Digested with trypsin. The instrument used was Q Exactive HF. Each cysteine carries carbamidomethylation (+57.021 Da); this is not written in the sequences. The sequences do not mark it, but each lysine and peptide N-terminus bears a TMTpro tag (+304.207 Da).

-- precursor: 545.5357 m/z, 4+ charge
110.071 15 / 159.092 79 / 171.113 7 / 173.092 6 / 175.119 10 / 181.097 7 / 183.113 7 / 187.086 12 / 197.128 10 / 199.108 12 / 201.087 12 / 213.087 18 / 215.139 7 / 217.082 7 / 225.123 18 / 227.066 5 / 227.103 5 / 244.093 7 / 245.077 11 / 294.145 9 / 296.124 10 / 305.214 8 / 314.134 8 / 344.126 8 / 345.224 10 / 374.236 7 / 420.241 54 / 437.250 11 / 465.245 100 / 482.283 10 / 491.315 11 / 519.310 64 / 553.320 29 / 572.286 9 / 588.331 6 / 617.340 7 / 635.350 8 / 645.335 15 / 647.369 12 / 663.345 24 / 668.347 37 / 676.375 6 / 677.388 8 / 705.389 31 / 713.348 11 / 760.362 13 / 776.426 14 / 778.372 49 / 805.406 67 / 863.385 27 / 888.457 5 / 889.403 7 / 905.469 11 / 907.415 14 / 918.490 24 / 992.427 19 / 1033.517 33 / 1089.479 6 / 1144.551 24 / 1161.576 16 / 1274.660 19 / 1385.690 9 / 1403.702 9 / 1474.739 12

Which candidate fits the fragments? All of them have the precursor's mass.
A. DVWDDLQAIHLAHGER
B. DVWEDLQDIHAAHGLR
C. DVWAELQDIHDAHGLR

C, namely DVWAELQDIHDAHGLR.

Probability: 0.99
Fragment ions:
  175.119 y1
  345.224 y3
  482.283 y4
  553.320 y5
  668.347 y6
  805.406 y7
  918.490 y8
  1033.517 y9
  1161.576 y10
  1274.660 y11
  1403.702 y12
  1474.739 y13
  420.241 b1
  519.310 b2
  705.389 b3
  776.426 b4
  905.469 b5
  1144.551 y10-17
  572.286 y10-18(2+)
  1385.690 y12-18
  491.315 a2
  677.388 a3
  171.113 internal-GL
  173.092 internal-AE-28
  201.087 internal-AE
  244.093 internal-QD
  110.071 imm H
  159.092 imm W
  305.214 intact tag